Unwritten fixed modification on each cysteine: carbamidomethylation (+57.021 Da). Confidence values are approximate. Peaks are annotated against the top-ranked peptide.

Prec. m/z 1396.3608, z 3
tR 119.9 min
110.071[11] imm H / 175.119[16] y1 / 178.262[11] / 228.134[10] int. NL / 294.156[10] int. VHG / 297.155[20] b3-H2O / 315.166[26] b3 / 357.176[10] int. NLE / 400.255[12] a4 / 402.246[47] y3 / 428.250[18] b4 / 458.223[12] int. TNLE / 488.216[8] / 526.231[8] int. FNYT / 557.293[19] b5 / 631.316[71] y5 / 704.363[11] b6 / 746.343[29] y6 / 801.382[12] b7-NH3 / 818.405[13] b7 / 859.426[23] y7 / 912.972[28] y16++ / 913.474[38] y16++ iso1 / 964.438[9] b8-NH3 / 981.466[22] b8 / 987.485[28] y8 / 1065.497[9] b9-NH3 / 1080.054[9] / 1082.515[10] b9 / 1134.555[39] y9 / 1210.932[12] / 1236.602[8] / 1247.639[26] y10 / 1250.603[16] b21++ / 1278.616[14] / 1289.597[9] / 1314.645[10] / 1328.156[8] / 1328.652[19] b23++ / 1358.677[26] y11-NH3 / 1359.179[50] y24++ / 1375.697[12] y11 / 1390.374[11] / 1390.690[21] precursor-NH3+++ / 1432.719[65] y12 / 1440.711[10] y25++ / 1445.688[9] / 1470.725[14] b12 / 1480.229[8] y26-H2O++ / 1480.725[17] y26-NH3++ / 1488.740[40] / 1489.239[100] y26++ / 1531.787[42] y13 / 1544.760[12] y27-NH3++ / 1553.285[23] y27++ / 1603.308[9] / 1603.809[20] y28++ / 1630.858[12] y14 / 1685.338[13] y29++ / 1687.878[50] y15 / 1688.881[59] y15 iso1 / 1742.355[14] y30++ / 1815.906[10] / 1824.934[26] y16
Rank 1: VTNLEFNYTKPYPN[Deamidated]FEASFVHGVVGQLFQIDNDNIR
Certainty: medium, 70%
Close rivals: none found
Observed mass: 4186.061 Da

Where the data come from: The material is from Saccharomyces cerevisiae. Purified proteins crosslinked with BS3 (or EDC/NHS), resolved by SDS-PAGE, bands reduced, alkylated, digested with GluC plus trypsin or trypsin only; EASY-Spray 50 cm C18 nanoLC, Orbitrap Fusion Lumos, high/high MS and MS2 in Orbitrap. Sample conditions: material: recombinant full-length Sgo1 with condensin holo-complex; treatment: BS3 crosslinking; extract: gel band, GluC then trypsin digest. Cleavage enzyme: trypsin. Run on Orbitrap Fusion Lumos.